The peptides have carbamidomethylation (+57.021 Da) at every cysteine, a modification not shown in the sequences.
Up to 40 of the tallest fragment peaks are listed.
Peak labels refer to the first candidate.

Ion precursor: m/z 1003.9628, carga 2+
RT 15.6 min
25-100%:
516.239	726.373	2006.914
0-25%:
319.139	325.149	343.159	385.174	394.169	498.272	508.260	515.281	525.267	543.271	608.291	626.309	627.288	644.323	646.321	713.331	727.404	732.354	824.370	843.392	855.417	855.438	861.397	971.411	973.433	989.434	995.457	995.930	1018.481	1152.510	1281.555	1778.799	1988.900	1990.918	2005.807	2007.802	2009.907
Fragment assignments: 516.239 = y4; 726.373 = y6; 855.417 = y7; 1018.481 = y8; 1778.799 = y15; 343.159 = b3; 543.271 = b5; 644.323 = b6; 989.434 = b9; 1152.510 = b10; 1281.555 = b11; 824.370 = y14-NH3++; 325.149 = b3-H2O; 525.267 = b5-H2O; 626.309 = b6-H2O; 627.288 = b6-NH3; 515.281 = a5; 995.457 = p-NH3++; 2006.914 = p
First choice: EVNSLTSEEYEPLPEDR
ID confidence: 0.99
Theoretical neutral mass: 2005.9116 Da; Mass error: -0.3 ppm; Matched intensity: 75%; Bond coverage: 8 of 16; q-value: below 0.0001; Protein match: Phosphoglucomutase/phosphomannomutase alpha/beta/alpha domain I (Amuc_0155, B2ULV5); Position in protein: 227-243; Species: Akkermansia muciniphila; Order not shown by the fragments: E1-V2, S4-L5, S7-E9, P12-L13, P14-R17

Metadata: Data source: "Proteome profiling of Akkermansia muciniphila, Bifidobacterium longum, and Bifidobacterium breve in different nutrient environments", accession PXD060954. Biological source: Akkermansia muciniphila ATCC BAA-835. The study asks how glycans shape growth and protein expression of Akkermansia muciniphila, Bifidobacterium breve and Bifidobacterium longum in monoculture and pairwise co-culture. Cultures were grown anaerobically for 24 h in BHI base medium alone or with glucose + N-acetylglucosamine, mucin or arabinoxylan, with three biological replicates each, and analysed by label-free proteomics. The sample: strain: ATCC BAA-835; treatment: monoculture; medium: BHI base medium; material: cell pellet; time: 24 h. Proteolysis was carried out with trypsin. Acquisition was done on timsTOF Pro.